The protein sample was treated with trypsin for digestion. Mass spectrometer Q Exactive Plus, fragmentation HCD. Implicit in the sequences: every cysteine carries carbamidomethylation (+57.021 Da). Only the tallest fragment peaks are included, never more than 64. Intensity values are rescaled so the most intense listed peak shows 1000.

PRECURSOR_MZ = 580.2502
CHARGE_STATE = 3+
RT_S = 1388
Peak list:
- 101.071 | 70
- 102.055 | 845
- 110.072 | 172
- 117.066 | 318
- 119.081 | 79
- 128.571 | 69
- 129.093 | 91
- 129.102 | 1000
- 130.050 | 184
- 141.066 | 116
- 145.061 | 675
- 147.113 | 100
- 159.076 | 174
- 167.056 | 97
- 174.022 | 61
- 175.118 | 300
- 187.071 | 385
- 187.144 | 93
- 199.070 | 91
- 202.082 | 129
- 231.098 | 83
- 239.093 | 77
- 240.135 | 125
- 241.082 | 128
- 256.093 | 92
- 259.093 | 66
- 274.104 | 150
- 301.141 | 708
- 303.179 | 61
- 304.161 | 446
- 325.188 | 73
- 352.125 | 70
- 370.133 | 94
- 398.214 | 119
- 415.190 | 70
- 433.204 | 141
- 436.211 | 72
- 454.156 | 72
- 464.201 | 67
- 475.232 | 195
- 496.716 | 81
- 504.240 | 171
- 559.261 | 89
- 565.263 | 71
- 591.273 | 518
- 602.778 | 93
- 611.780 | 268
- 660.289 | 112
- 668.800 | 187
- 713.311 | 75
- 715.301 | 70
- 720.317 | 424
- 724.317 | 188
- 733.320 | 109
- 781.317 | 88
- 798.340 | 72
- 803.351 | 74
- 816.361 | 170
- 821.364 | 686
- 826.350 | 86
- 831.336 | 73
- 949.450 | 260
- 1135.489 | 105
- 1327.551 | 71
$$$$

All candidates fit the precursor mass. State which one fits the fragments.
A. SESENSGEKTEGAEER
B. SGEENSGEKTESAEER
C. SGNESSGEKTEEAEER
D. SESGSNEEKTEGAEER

B, i.e. SGEENSGEKTESAEER. For the b and y ions, the match counts are 5 for A, 15 for B, 6 for C and 5 for D.

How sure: 0.99
Peak annotations:
immonium E 102.055
a2 117.066
internal SA-H2O 141.066
b2 145.061
internal SA 159.076
y1 175.118
internal GE 187.071
internal NS 202.082
internal TE 231.098
internal EE-H2O 241.082
b3-H2O 256.093
internal EE 259.093
b3 274.104
y2 304.161
y3-H2O 415.190
y3 433.204
y8(2+) 475.232
y4 504.240
y10-H2O(2+) 559.261
y5 591.273
y11-H2O(2+) 602.778
y11(2+) 611.780
y12-NH3(2+) 660.289
y12(2+) 668.800
y6 720.317
y13-H2O(2+) 724.317
y13(2+) 733.320
y7-H2O 803.351
y7 821.364
y15(2+) 826.350
y8 949.450